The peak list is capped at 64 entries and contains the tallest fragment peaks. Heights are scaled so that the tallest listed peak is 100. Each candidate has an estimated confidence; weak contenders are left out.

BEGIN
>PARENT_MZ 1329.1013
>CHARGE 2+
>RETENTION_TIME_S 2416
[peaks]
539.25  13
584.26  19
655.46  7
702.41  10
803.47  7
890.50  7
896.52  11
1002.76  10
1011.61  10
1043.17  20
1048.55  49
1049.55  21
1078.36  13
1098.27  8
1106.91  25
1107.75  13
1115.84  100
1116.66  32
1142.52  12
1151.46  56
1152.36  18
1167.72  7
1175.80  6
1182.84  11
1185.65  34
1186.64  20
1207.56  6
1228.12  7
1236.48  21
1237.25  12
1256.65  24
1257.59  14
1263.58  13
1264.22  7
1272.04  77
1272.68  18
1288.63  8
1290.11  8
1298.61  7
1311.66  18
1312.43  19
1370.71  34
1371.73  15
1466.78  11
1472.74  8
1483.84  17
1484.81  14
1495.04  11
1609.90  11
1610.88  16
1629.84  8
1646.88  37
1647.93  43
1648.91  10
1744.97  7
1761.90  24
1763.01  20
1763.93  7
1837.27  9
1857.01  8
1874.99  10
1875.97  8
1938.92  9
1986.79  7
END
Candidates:
1. DAGIAPEEIDYINAHGTSTYYNDK	almost certain
Molecular formula: C116H169N29O43
Monoisotopic mass: 2656.1929 Da
Precursor error: -1.8 ppm
Share of listed intensity explained: 68%
Backbone bonds with an ion: 18 of 23
Precursor neutral mass: 2656.188 Da
Order taken from the database: P6-E7, G16-T17, Y21-K24
Peak identities: 539.25 y4+ | 702.41 y5+ | 803.47 y6+ | 890.50 y7+ | 896.52 b9+ | 1002.76 y17++ | 1011.61 b10+ | 1048.55 y9+ | 1049.55 y9+ M+1 | 1115.84 y19++ | 1151.46 y20++ | 1167.72 y10-H2O+ | 1185.65 y10+ | 1186.64 y10+ M+1 | 1207.56 y21++ | 1236.48 y22++ | 1256.65 y11+ | 1257.59 y11+ M+1 | 1272.04 y23++ | 1370.71 y12+ | 1371.73 y12+ M+1 | 1466.78 y13-NH3+ | 1472.74 b14+ | 1483.84 y13+ | 1484.81 y13+ M+1 | 1609.90 b15+ | 1629.84 y14-NH3+ | 1646.88 y14+ | 1647.93 y14+ M+1 | 1744.97 y15-NH3+ | 1761.90 y15+ | 1763.01 y15+ M+1 | 1857.01 y16-H2O+ | 1874.99 y16+ | 1875.97 y16+ M+1 | 1938.92 b19-NH3+

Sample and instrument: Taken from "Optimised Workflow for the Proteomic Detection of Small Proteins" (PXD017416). Sample species: Bacillus subtilis subsp. subtilis str. 168. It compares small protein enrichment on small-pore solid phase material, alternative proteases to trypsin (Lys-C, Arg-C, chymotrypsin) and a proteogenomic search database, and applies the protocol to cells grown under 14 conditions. Conditions of this sample: strain: 168 trp+; material: cells (intracellular proteins); extract: Lys-C digest; method: LTQ Orbitrap Elite, CID. Digestion of the proteins employed trypsin. The fragments were produced by CID. Expect fragment mass errors of up to 0.5 m/z.